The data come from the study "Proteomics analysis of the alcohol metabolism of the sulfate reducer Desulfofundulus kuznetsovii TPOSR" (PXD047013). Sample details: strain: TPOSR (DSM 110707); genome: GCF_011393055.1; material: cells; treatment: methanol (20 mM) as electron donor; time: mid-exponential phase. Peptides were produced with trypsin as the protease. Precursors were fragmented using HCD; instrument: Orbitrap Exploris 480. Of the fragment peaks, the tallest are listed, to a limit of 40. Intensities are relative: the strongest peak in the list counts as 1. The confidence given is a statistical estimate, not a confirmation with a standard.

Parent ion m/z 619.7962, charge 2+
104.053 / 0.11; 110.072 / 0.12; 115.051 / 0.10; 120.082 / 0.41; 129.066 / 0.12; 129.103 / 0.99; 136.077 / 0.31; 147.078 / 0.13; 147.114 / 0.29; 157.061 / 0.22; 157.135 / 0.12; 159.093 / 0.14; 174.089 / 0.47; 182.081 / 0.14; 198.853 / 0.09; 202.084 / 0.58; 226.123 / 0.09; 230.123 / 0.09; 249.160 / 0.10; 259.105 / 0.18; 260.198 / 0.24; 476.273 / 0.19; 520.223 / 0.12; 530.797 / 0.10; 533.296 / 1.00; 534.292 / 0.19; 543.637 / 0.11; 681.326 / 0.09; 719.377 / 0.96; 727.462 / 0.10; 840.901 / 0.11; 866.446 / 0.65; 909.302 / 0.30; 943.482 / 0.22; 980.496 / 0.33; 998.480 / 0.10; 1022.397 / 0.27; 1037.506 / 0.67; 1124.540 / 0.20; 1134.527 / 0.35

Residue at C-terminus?
Lysine, symbol K.

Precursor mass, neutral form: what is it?
A neutral mass of 1237.578 Da follows from (m/z − 1.00728) × 2.

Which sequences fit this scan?
NSGNFWGSELK
Certainty: 99%

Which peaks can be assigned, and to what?
120.08 = imm. F | 129.10 = y1-H2O | 147.11 = y1 | 159.09 = imm. W | 174.09 = a2 | 202.08 = b2 | 259.11 = b3 | 260.20 = y2 | 476.27 = y4 | 520.22 = b5 | 533.30 = y5 | 719.38 = y6 | 866.45 = y7 | 980.50 = y8 | 1037.51 = y9 | 1124.54 = y10

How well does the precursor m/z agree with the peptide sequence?
The m/z should be 619.7937 in theory, so the error is +4.1 ppm.

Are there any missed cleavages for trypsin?
No.